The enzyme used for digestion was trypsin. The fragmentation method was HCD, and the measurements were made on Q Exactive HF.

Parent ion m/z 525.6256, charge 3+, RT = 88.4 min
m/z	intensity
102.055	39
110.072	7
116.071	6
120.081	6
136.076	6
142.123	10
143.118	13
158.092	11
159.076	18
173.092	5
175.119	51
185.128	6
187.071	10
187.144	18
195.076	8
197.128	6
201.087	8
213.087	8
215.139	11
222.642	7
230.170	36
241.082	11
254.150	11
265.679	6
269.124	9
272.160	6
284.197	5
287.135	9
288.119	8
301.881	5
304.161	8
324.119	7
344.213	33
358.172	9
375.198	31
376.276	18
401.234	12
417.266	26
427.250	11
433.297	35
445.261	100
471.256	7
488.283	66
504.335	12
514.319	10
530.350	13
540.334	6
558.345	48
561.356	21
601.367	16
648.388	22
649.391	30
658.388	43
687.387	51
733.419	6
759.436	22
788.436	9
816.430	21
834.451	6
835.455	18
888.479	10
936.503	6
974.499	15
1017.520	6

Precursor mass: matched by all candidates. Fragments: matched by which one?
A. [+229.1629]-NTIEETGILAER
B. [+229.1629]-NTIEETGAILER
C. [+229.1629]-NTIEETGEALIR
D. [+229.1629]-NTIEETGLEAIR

[+229.1629]-NTIEETGILAER, labeled A.

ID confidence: firm, 99%
Explained peaks: imm(E) 102.06 | y1-NH3 158.09 | int(TG) 159.08 | int(AE-CO) 173.09 | y1 175.12 | int(LA) 185.13 | int(TI-CO) 187.14 | int(TI-H2O) 197.13 | int(AE) 201.09 | int(TI) 215.14 | tag ion 230.17 | int(TGI-H2O) 254.15 | int(TGI) 272.16 | int(GIL) 284.20 | y2-NH3 287.14 | int(ETG) 288.12 | y2 304.16 | b1 344.21 | y3-NH3 358.17 | y3 375.20 | a2 417.27 | b2-H2O 427.25 | b2 445.26 | y4-NH3 471.26 | y4 488.28 | a3 530.35 | b3-H2O 540.33 | b3 558.35 | y5 601.37 | y6 658.39 | b4 687.39 | y7 759.44 | a5 788.44 | b5 816.43 | y8 888.48 | b7 974.50 | y9 1017.52